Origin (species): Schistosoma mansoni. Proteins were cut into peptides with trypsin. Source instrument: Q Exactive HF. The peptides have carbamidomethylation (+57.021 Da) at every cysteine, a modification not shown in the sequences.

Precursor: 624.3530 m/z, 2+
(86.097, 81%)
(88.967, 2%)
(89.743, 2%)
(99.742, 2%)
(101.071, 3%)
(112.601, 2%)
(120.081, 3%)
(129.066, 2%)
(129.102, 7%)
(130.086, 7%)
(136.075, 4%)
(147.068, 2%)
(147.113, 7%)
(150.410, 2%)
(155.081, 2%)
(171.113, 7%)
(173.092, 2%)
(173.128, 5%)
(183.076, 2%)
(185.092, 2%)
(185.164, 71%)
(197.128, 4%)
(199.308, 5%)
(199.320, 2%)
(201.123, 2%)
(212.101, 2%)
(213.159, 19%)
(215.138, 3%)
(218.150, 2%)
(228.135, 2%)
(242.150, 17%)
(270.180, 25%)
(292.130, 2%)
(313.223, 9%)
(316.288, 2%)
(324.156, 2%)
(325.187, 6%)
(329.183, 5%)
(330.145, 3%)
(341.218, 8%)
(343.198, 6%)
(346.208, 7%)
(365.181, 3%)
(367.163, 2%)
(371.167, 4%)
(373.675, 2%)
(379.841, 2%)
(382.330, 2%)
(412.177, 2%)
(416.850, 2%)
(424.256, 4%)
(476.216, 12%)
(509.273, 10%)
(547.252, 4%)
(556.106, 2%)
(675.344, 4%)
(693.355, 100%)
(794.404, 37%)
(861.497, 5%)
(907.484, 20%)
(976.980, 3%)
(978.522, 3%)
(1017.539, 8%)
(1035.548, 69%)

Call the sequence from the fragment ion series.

Precursor m/z 624.3530 at 2+ works out to 1246.691 Da neutral mass.

We read the y series from the C-terminus, starting from water plus a proton (19.018):
y1 147.113: +128.095 = K
y2 218.150: +71.037 = A
y3 346.208: +128.058 = Q
y4 509.273: +163.065 = Y
y6 693.355: +184.082 = tentatively P + S, order unknown
y7 794.404: +101.049 = T
y8 907.484: +113.080 = L/I
y9 978.522: +71.038 = A
y10 1035.548: +57.026 = G
Delta (MH+ - last y): 212.15 = tentatively L/I + V, order unknown

b series, read from the N-terminus, starting from a proton (1.007):
b2 213.159: +212.152 = tentatively L/I + V, order unknown
b3 270.180: +57.021 = G
b4 341.218: +71.038 = A

Putting the steps together: <212.152>GALT<184.082>YQAK. This is not a full sequence. L = Leu or Ile.

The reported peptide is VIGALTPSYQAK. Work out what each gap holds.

212.152 = VI (calculated 212.152)
184.082 = PS (calculated 184.085)
Whole peptide: calculated 1246.692 Da, measured 1246.691.

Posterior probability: 99%
Explained peaks: 86.097 L/I immonium, 101.071 Q immonium, 129.066 GA internal, 129.102 y1-H2O, 130.086 y1-NH3, 136.075 Y immonium, 147.113 y1, 171.113 IG internal, 185.092 PS internal, 185.164 a2, 197.128 LT-H2O internal, 201.123 y2-NH3, 213.159 b2, 215.138 LT internal, 218.150 y2, 242.150 IGA internal, 270.180 b3, 292.130 YQ internal, 313.223 a4, 329.183 y3-NH3, 341.218 b4, 343.198 GALT internal, 346.208 y3, 476.216 PSYQ internal, 509.273 y4, 547.252 PSYQA internal, 675.344 y6-H2O, 693.355 y6, 794.404 y7, 907.484 y8, 978.522 y9, 1017.539 y10-H2O, 1035.548 y10